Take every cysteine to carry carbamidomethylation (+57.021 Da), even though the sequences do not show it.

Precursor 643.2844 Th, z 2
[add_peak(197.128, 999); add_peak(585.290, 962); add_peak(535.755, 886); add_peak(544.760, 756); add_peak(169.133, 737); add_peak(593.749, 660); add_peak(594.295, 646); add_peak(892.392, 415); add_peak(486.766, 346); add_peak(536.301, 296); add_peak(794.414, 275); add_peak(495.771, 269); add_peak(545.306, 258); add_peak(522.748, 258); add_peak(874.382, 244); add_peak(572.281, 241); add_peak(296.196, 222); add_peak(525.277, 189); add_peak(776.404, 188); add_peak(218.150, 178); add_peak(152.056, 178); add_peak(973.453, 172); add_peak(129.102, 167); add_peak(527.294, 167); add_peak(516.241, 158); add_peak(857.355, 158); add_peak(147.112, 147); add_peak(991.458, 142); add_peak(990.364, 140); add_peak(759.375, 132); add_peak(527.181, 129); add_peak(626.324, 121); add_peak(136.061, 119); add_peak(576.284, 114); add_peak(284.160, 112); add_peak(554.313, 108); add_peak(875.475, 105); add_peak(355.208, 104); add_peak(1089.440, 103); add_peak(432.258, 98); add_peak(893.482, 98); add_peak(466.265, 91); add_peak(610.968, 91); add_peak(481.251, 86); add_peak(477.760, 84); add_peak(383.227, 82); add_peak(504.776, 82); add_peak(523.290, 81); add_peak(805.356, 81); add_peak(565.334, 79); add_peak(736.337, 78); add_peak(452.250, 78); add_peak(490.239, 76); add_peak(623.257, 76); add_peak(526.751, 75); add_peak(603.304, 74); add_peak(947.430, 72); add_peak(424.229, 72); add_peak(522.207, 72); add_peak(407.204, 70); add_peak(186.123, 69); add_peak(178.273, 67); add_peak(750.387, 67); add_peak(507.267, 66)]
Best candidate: VPVSS(+79.97)ITS(+79.97)HAK (good)
PTMs: phosphorylation on S5 and phosphorylation on S8
Intensity explained: 47%
Observed mass: 1284.554 Da
Identified fragments:
mz,ion
129.102,y1-H2O
147.112,y1
169.133,a2
197.128,b2
218.150,y2
284.160,internal PVS
296.196,b3
355.208,y3
383.227,b4
424.229,y4-H3PO4
452.250,b5-H3PO4
522.207,y4
525.277,y5-H3PO4
544.760,y10-H3PO4++
565.334,b6-H3PO4
593.749,y10++
594.295,precursor-H3PO4++
623.257,y5
736.337,y6
805.356,y7-H3PO4
892.392,y8-H3PO4
990.364,y8
991.458,y9-H3PO4
1089.440,y9

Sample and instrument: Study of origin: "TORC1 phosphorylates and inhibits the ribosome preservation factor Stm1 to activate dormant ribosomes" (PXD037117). Species in the dataset: Saccharomyces cerevisiae and Homo sapiens. The sample: extract: phosphopeptides (Fe(III)-IMAC enrichment). The instrument in this experiment was Orbitrap Fusion Lumos.